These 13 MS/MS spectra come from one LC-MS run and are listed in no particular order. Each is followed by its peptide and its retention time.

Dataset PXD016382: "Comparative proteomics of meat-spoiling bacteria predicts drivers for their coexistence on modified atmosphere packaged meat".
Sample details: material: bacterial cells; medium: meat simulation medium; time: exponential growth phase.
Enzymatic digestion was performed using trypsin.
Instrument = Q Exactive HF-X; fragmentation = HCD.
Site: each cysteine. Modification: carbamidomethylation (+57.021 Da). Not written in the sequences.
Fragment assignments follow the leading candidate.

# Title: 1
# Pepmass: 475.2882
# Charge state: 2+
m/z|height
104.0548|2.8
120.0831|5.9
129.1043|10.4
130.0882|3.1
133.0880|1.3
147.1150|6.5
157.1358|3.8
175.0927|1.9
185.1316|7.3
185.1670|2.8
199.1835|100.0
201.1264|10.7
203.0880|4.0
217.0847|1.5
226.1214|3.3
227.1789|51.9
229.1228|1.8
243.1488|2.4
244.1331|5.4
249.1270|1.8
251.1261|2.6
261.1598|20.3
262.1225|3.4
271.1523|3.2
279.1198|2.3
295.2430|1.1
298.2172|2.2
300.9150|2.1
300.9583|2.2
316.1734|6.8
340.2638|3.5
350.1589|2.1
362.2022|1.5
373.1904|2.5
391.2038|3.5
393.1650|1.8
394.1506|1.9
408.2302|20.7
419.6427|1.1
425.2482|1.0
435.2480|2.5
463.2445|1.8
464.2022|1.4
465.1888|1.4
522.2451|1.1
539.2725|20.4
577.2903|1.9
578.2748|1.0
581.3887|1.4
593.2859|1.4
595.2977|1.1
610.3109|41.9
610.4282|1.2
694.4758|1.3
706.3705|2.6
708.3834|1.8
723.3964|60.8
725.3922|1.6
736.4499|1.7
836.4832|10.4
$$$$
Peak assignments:
* 104.0548 = immonium M
* 120.0831 = immonium F
* 129.1043 = y1-H2O
* 130.0882 = y1-NH3
* 147.1150 = y1
* 157.1358 = int. IA-CO
* 175.0927 = int. AM-CO
* 185.1316 = int. IA
* 199.1835 = a2
* 203.0880 = int. AM
* 227.1789 = b2
* 243.1488 = y2-H2O
* 244.1331 = y2-NH3
* 251.1261 = int. MF-CO
* 261.1598 = y2
* 262.1225 = int. FN
* 279.1198 = int. MF
* 298.2172 = int. LIA
* 316.1734 = int. IAM
* 340.2638 = b3
* 350.1589 = int. AMF
* 362.2022 = y6++
* 391.2038 = y3-NH3
* 393.1650 = int. MFN
* 408.2302 = y3
* 463.2445 = int. IAMF
* 464.2022 = int. AMFN
* 522.2451 = y4-NH3
* 539.2725 = y4
* 593.2859 = y5-NH3
* 610.3109 = y5
* 706.3705 = y6-NH3
* 723.3964 = y6
* 836.4832 = y7
Candidates:
- LLIAMFNK (confident)
RT: 55.2 min

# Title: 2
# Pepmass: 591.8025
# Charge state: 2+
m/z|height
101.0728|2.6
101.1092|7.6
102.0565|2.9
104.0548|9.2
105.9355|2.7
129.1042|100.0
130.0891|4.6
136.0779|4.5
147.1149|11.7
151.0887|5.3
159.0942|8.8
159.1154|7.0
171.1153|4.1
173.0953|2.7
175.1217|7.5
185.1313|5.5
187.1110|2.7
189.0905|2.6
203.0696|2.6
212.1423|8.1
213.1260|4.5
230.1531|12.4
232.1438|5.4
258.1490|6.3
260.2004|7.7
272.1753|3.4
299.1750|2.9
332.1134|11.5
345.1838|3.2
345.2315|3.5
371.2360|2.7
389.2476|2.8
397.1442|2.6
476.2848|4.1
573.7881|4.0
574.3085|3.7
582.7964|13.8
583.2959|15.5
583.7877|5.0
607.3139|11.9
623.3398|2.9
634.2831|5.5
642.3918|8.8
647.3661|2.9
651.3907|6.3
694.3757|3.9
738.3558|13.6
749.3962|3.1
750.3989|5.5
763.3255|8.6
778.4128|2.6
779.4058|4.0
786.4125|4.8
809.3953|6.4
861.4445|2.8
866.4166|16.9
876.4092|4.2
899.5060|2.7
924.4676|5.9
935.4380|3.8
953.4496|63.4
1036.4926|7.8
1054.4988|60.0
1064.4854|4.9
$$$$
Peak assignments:
* 101.1092 = a1
* 104.0548 = immonium M
* 171.1153 = int. LG
* 175.1217 = y1
* 189.0905 = int. TS
* 212.1423 = b2-H2O
* 213.1260 = b2-NH3
* 230.1531 = b2
* 232.1438 = y2
* 299.1750 = b3-H2O
* 345.2315 = y3
* 582.7964 = prec-H2O++
* 583.2959 = prec-H2O++ M+1
* 607.3139 = y5
* 738.3558 = y6
* 809.3953 = y7
* 866.4166 = y8
* 935.4380 = y9-H2O
* 953.4496 = y9
* 1036.4926 = y10-H2O
* 1054.4988 = y10
Candidates:
- KTSGAMMMLGR (confident)
RT: 39.4 min

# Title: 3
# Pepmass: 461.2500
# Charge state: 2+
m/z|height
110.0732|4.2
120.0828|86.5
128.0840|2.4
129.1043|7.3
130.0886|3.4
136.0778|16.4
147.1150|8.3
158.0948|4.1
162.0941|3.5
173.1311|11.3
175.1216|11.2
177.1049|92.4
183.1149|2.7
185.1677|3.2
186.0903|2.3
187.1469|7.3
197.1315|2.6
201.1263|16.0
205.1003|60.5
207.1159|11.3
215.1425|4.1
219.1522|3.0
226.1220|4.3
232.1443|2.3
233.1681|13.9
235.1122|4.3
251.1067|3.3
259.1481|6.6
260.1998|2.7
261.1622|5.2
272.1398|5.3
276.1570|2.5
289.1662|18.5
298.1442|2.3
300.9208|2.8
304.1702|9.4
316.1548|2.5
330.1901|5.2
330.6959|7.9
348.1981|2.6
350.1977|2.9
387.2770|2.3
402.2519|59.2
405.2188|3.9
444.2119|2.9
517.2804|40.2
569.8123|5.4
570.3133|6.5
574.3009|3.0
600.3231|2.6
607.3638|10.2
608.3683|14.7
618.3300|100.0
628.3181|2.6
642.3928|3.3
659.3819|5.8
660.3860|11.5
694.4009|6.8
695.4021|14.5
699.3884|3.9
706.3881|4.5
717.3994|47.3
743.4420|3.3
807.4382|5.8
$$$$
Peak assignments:
* 120.0828 = immonium F
* 158.0948 = y1-NH3
* 173.1311 = int. VT-CO
* 175.1216 = y1
* 177.1049 = a2
* 183.1149 = int. VT-H2O
* 201.1263 = int. VT
* 205.1003 = b2
* 232.1443 = y2
* 272.1398 = y3-NH3
* 289.1662 = y3
* 298.1442 = int. VTD-H2O
* 304.1702 = b3
* 316.1548 = int. VTD
* 348.1981 = int. FVT
* 350.1977 = y7-H2O++
* 402.2519 = y4
* 405.2188 = b4
* 517.2804 = y5
* 600.3231 = y6-H2O
* 618.3300 = y6
* 699.3884 = y7-H2O
* 717.3994 = y7
Candidates:
- GFVTDIGGR (confident)
RT: 41.7 min

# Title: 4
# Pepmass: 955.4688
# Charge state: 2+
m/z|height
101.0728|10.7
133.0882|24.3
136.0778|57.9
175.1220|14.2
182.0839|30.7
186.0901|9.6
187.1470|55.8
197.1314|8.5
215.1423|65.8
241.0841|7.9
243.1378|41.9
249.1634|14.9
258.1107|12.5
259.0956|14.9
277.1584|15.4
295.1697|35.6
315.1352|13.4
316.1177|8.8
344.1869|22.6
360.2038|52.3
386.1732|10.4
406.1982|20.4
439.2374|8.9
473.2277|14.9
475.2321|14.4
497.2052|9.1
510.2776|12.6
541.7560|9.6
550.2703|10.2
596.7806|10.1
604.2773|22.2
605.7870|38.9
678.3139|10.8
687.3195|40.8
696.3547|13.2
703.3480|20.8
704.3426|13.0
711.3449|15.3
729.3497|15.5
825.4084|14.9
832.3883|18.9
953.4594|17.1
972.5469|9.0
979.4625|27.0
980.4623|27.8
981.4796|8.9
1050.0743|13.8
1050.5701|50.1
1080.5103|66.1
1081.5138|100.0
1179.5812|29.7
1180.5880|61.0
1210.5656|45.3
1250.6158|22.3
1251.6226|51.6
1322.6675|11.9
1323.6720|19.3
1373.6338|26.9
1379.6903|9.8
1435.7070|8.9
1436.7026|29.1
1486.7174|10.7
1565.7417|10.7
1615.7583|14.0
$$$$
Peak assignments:
* 101.0728 = immonium Q
* 136.0778 = immonium Y
* 182.0839 = y1
* 277.1584 = y2-H2O
* 295.1697 = y2
* 386.1732 = int. QEQ
* 439.2374 = b4
* 510.2776 = b5
* 541.7560 = b9++
* 596.7806 = b10-H2O++
* 605.7870 = b10++
* 678.3139 = b11-H2O++
* 687.3195 = b11++
* 696.3547 = b6
* 825.4084 = b7
* 953.4594 = b8
* 1210.5656 = b10
* 1373.6338 = b11
* 1486.7174 = b12
* 1615.7583 = b13
Candidates:
- TTVHAWEQEQYLELY (confident)
Probably co-isolated: TLEEGQAVTFEVEDGQR (2+), giving y1 175.1220, b2 215.1423, b3 344.1869, y3 360.2038, b4 473.2277, y4 475.2321, y5 604.2773, y6 703.3480, b7 729.3497, y7 832.3883, y8 979.4625, y9 1080.5103, y10 1179.5812, y11 1250.6158, y13 1435.7070
RT: 55.7 min

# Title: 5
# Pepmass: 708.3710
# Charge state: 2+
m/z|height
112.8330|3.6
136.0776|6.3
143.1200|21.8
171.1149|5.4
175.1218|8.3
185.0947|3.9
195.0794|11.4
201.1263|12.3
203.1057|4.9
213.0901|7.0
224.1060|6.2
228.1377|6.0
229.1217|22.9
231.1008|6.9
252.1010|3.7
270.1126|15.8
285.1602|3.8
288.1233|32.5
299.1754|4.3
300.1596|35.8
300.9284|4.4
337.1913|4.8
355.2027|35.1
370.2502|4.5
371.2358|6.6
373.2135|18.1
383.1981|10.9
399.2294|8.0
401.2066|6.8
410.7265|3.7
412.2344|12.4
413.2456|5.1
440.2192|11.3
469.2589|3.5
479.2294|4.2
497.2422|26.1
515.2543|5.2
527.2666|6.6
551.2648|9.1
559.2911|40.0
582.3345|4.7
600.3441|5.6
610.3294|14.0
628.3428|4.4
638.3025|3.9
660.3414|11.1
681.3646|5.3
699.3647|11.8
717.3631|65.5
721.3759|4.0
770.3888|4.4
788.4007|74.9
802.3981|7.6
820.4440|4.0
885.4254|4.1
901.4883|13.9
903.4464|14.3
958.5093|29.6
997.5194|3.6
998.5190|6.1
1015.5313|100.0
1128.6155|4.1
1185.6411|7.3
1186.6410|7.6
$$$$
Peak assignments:
* 143.1200 = int. GI-CO
* 171.1149 = int. GI
* 175.1218 = y1
* 203.1057 = a2
* 213.0901 = b2-H2O
* 228.1377 = int. GIG
* 231.1008 = b2
* 270.1126 = b3-H2O
* 285.1602 = int. GIGG
* 288.1233 = b3
* 299.1754 = int. GGLA
* 300.1596 = int. TPT
* 373.2135 = a4
* 383.1981 = b4-H2O
* 401.2066 = b4
* 440.2192 = b5-H2O
* 497.2422 = b6-H2O
* 515.2543 = b6
* 559.2911 = y5
* 600.3441 = a7
* 610.3294 = b7-H2O
* 628.3428 = b7
* 660.3414 = y6
* 681.3646 = b8-H2O
* 717.3631 = y7
* 770.3888 = y8-H2O
* 788.4007 = y8
* 901.4883 = y9
* 958.5093 = y10
* 997.5194 = y11-H2O
* 1015.5313 = y11
* 1128.6155 = y12
* 1185.6411 = y13
* 1186.6410 = y13 M+1
Candidates:
- ETGIGGLAGTPTGER (confident)
RT: 39.9 min

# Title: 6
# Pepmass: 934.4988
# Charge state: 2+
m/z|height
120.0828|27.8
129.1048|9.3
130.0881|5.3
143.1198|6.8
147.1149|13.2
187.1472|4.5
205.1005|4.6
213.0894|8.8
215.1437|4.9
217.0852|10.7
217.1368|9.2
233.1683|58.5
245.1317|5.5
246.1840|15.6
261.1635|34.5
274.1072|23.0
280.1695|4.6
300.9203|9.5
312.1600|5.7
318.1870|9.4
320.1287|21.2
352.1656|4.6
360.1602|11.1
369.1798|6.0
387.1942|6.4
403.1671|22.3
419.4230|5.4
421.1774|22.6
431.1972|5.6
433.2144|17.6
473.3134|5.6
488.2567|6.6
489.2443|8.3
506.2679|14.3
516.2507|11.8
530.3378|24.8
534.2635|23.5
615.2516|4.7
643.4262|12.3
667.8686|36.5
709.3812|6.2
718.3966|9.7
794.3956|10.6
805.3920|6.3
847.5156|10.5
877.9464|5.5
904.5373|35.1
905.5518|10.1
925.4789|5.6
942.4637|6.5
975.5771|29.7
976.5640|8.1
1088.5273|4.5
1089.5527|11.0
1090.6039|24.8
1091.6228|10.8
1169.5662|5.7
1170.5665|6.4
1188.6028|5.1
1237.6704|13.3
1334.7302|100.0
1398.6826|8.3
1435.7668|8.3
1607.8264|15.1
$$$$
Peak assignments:
* 120.0828 = immonium F
* 129.1048 = y1-H2O
* 130.0881 = y1-NH3
* 147.1149 = y1
* 205.1005 = int. FG
* 217.0852 = int. DT
* 217.1368 = int. PF-CO
* 233.1683 = a2
* 245.1317 = int. PF
* 246.1840 = y2
* 261.1635 = b2
* 274.1072 = int. GDT
* 318.1870 = b3
* 320.1287 = int. FGD
* 360.1602 = int. PFD
* 421.1774 = int. FGDT
* 431.1972 = int. PFDA
* 433.2144 = b4
* 473.3134 = y4
* 506.2679 = a5
* 516.2507 = b5-H2O
* 530.3378 = y5
* 534.2635 = b5
* 643.4262 = y6
* 667.8686 = y13++
* 709.3812 = y14-H2O++
* 718.3966 = y14++
* 847.5156 = y8
* 877.9464 = y17++
* 904.5373 = y9
* 975.5771 = y10
* 1090.6039 = y11
* 1237.6704 = y12
* 1334.7302 = y13
* 1435.7668 = y14
* 1607.8264 = y16
Candidates:
- IFGDTPFDAGGFIGNIVK (confident)
RT: 64.0 min

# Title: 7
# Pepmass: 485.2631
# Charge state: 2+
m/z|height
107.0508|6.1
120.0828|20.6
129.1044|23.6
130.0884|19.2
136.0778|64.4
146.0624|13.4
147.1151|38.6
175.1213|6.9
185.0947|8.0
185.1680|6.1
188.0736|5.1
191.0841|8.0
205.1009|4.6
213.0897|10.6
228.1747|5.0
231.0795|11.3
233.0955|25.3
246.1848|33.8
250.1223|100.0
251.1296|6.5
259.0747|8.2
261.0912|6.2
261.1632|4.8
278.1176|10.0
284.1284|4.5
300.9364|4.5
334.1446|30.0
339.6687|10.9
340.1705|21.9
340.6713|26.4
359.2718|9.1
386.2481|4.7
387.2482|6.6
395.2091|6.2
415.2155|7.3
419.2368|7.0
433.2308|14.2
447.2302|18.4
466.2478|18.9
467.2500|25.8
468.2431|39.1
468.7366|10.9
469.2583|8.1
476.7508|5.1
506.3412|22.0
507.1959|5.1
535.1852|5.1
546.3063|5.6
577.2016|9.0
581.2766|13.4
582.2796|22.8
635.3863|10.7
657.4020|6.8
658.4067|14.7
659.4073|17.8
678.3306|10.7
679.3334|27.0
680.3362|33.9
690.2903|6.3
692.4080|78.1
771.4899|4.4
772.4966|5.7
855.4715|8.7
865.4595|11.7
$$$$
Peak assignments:
* 120.0828 = immonium F
* 129.1044 = y1-H2O
* 130.0884 = y1-NH3
* 136.0778 = immonium Y
* 147.1151 = y1
* 228.1747 = y2-H2O
* 246.1848 = y2
* 250.1223 = a2
* 261.0912 = b2-NH3
* 261.1632 = int. FI
* 278.1176 = b2
* 334.1446 = int. GEF
* 359.2718 = y3
* 419.2368 = y7-H2O++
* 447.2302 = int. GEFI
* 476.7508 = prec-NH3++
* 506.3412 = y4
* 635.3863 = y5
* 692.4080 = y6
* 855.4715 = y7
Candidates:
- NYGEFIVK (confident)
RT: 44.2 min

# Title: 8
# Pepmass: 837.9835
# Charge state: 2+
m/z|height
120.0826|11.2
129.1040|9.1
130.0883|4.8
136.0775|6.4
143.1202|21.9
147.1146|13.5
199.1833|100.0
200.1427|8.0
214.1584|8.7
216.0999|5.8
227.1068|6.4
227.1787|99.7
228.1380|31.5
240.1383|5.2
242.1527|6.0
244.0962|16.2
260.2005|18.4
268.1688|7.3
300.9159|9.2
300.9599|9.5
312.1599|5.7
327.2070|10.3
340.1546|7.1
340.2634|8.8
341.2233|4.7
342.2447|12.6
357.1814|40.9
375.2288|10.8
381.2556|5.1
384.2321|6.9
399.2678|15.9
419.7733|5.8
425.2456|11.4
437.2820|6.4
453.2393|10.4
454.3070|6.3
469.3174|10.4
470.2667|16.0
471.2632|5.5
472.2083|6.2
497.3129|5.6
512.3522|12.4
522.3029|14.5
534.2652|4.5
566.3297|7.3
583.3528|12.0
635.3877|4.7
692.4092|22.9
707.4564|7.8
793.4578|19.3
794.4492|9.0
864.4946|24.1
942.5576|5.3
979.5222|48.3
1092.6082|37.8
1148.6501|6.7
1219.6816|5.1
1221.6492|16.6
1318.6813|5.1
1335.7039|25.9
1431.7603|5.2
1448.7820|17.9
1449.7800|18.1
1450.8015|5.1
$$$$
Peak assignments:
* 120.0826 = immonium F
* 129.1040 = y1-H2O
* 130.0883 = y1-NH3
* 147.1146 = y1
* 199.1833 = a2
* 200.1427 = int. LN-CO
* 216.0999 = int. NE-CO
* 227.1787 = b2
* 228.1380 = int. LN
* 244.0962 = int. NE
* 260.2005 = y2
* 340.2634 = b3
* 341.2233 = int. ILN
* 357.1814 = int. LNE
* 375.2288 = y3
* 437.2820 = b4-NH3
* 454.3070 = b4
* 470.2667 = int. ILNE
* 472.2083 = int. NELD
* 522.3029 = y4
* 566.3297 = b5-NH3
* 583.3528 = b5
* 635.3877 = y5
* 692.4092 = y6
* 793.4578 = y7
* 864.4946 = y8
* 979.5222 = y9
* 1092.6082 = y10
* 1221.6492 = y11
* 1318.6813 = y12-NH3
* 1335.7039 = y12
* 1431.7603 = y13-NH3
* 1448.7820 = y13
* 1449.7800 = y13 M+1
Candidates:
- LILNELDATGLFDLK (confident)
RT: 65.6 min

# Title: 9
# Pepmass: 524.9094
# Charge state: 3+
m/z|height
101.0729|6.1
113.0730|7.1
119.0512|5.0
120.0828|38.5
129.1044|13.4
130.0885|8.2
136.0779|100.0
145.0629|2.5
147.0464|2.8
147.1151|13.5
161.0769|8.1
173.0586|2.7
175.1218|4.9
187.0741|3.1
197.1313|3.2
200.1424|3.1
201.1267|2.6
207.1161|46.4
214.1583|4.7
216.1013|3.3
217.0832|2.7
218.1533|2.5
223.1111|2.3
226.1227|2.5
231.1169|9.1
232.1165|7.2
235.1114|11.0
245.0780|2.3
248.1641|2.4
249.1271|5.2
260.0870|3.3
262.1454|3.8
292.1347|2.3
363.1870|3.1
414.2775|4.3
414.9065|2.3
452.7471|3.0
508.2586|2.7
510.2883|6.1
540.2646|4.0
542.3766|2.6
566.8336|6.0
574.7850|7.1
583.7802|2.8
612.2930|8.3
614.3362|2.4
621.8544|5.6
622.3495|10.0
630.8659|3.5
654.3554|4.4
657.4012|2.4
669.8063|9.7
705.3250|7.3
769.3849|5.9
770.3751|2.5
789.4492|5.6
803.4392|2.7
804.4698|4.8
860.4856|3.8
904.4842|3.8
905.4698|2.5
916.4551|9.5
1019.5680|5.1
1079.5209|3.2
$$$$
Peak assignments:
* 120.0828 = immonium F
* 129.1044 = y1-H2O
* 130.0885 = y1-NH3
* 136.0779 = immonium Y
* 145.0629 = int. GS
* 147.1151 = y1
* 173.0586 = int. DG
* 187.0741 = int. AD
* 207.1161 = a2
* 217.0832 = int. TD
* 235.1114 = b2
* 262.1454 = y2
* 540.2646 = y8++
* 583.7802 = y9++
* 612.2930 = y10++
* 654.3554 = y5
* 669.8063 = y11++
* 705.3250 = y12++
* 769.3849 = y6
* 916.4551 = y7
* 1079.5209 = y8
Candidates:
- YADGSYFDKYTDK (confident)
RT: 39.7 min

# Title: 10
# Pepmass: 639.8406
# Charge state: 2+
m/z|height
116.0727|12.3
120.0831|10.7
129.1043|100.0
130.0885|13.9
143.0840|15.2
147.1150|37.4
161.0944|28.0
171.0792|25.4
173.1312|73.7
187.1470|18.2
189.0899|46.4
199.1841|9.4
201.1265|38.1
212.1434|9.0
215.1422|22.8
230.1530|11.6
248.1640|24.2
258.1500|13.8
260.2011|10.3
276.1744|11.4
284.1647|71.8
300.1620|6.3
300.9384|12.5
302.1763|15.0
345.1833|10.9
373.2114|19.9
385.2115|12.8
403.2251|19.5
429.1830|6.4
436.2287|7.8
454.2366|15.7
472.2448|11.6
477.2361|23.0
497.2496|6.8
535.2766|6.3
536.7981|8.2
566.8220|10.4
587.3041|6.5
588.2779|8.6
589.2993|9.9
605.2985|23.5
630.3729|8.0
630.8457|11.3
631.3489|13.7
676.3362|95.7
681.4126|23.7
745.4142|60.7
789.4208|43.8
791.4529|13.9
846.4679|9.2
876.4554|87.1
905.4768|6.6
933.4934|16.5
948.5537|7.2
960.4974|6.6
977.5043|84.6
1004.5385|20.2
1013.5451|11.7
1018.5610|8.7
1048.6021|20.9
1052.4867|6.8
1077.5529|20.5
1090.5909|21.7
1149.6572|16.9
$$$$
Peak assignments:
* 129.1043 = y1-H2O
* 130.0885 = y1-NH3
* 147.1150 = y1
* 161.0944 = a2
* 171.0792 = b2-H2O
* 187.1470 = int. TL-CO
* 189.0899 = b2
* 215.1422 = int. TL
* 230.1530 = y2-H2O
* 248.1640 = y2
* 284.1647 = b3-H2O
* 302.1763 = b3
* 345.1833 = y3-H2O
* 373.2114 = int. TSIA
* 385.2115 = b4-H2O
* 403.2251 = b4
* 472.2448 = b5-H2O
* 477.2361 = y4
* 536.7981 = y10-H2O++
* 605.2985 = y5
* 676.3362 = y6
* 789.4208 = y7
* 876.4554 = y8
* 977.5043 = y9
* 1090.5909 = y10
Candidates:
- STLTSIAQNDTK (confident)
Probably co-isolated: SLGSSTPINM(ox)VR (2+), giving b2 201.1265, b3 258.1500, y4 535.2766, y6 745.4142, y7 846.4679, y8 933.4934, y10 1077.5529
RT: 37.3 min

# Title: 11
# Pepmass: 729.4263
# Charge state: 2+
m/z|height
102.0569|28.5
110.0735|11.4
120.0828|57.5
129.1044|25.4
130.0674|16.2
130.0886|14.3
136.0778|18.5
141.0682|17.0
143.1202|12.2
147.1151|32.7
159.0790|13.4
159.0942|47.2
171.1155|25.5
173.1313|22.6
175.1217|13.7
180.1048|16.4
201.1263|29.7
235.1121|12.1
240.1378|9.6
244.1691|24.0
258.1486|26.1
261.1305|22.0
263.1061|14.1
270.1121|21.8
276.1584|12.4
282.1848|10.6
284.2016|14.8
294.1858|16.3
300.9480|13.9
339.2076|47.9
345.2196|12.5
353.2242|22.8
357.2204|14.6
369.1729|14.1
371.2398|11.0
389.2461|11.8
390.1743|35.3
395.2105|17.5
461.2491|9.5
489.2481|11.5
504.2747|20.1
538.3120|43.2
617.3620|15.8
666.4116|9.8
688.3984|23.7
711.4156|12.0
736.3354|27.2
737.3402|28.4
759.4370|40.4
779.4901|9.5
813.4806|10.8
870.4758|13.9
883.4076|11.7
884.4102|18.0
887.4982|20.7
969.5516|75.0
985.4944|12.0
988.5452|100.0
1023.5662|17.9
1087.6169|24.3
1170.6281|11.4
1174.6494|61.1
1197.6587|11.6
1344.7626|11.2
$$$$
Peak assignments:
* 102.0569 = immonium E
* 129.1044 = y1-H2O
* 130.0886 = y1-NH3
* 143.1202 = a2
* 147.1151 = y1
* 171.1155 = b2
* 258.1486 = y2-H2O
* 276.1584 = y2
* 284.2016 = b3
* 353.2242 = b4-H2O
* 357.2204 = int. GISV
* 389.2461 = y3
* 504.2747 = y4
* 617.3620 = y5
* 688.3984 = y6
* 759.4370 = y7
* 870.4758 = y8-NH3
* 887.4982 = y8
* 988.5452 = y9
* 1087.6169 = y10
* 1174.6494 = y11
* 1344.7626 = y13
Candidates:
- IGISVTQAALDIEK (confident)
Probably co-isolated: GTEFDELKPFFK (2+), giving b2 159.0790, y2 294.1858, y4 538.3120, y5 666.4116, y6 779.4901, y8 1023.5662
RT: 54.5 min

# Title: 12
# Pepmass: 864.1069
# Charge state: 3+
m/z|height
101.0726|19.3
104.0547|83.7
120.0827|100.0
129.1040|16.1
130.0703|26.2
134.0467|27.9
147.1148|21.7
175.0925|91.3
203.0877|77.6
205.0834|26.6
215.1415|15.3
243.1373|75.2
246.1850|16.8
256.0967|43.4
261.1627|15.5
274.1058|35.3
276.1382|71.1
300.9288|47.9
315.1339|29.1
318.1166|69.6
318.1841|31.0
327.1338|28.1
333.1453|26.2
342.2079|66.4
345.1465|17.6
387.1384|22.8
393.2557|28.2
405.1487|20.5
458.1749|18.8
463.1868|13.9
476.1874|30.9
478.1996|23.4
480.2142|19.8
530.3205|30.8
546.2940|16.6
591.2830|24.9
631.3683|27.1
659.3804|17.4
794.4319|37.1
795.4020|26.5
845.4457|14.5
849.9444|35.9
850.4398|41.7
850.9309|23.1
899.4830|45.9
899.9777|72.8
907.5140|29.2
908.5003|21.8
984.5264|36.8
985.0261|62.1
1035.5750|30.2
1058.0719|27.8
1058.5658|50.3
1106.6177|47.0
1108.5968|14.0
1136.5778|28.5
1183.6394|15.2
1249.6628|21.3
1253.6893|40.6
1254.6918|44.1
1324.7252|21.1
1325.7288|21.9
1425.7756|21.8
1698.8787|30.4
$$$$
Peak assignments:
* 101.0726 = immonium Q
* 104.0547 = immonium M
* 120.0827 = immonium F
* 129.1040 = y1-H2O
* 147.1148 = y1
* 175.0925 = a2
* 203.0877 = b2
* 246.1850 = y2
* 256.0967 = int. ADS-H2O
* 274.1058 = int. ADS
* 276.1382 = int. AFG
* 318.1166 = b3
* 318.1841 = int. FGI
* 345.1465 = int. ADSA
* 387.1384 = b4-H2O
* 393.2557 = y3
* 405.1487 = b4
* 458.1749 = b5-H2O
* 476.1874 = b5
* 530.3205 = y4
* 631.3683 = y5
* 794.4319 = y6
* 849.9444 = y15++
* 850.4398 = y15++ M+1
* 899.4830 = y16++
* 899.9777 = y16++ M+1
* 907.5140 = y7
* 984.5264 = y18++
* 985.0261 = y18++ M+1
* 1035.5750 = y8
* 1058.0719 = y19++
* 1058.5658 = y19++ M+1
* 1106.6177 = y9
* 1253.6893 = y10
* 1254.6918 = y10 M+1
* 1324.7252 = y11
* 1325.7288 = y11 M+1
* 1425.7756 = y12
* 1698.8787 = y15
Candidates:
- MADSAFGIVGSETAFAQLYTHFVK (confident)
RT: 65.8 min

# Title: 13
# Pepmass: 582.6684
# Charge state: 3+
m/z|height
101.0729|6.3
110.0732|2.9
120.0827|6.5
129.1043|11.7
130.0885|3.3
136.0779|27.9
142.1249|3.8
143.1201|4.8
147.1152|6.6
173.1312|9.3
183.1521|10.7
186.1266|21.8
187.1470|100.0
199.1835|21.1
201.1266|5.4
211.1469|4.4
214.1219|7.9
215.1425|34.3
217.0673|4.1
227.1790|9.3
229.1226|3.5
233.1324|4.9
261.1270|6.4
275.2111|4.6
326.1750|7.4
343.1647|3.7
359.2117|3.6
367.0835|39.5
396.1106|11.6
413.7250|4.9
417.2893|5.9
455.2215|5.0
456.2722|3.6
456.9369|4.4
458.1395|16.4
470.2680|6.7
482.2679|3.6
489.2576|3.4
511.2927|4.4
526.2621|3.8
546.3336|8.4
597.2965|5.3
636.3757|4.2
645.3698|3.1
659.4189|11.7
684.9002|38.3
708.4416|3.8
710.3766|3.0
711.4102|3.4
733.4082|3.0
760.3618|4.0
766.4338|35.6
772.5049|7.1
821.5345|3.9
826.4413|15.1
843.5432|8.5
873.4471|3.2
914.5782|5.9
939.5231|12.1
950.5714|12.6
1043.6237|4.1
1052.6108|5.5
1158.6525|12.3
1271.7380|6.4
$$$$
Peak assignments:
* 129.1043 = y1-H2O
* 130.0885 = y1-NH3
* 136.0779 = immonium Y
* 147.1152 = y1
* 183.1521 = int. PL-CO
* 187.1470 = a2
* 199.1835 = int. II-CO
* 201.1266 = int. LD-CO
* 211.1469 = int. PL
* 215.1425 = b2
* 227.1790 = int. II
* 229.1226 = int. LD
* 233.1324 = int. YP-CO
* 261.1270 = int. YP
* 275.2111 = y2
* 326.1750 = int. PLD
* 417.2893 = y4
* 455.2215 = int. PLDE
* 456.9369 = y13+++
* 511.2927 = y14+++
* 526.2621 = int. PLDEA
* 546.3336 = y5
* 597.2965 = int. PLDEAA
* 636.3757 = y12++
* 659.4189 = y6
* 684.9002 = y13++
* 766.4338 = y14++
* 772.5049 = y7
* 843.5432 = y8
* 914.5782 = y9
* 1043.6237 = y10
* 1158.6525 = y11
* 1271.7380 = y12
Candidates:
- TIYPLDEAAIIEAAKK (confident)
Probably co-isolated: NVELLITAYK (2+), giving b2 214.1219, b3 343.1647, y4 482.2679, y6 708.4416, y8 950.5714
RT: 53.3 min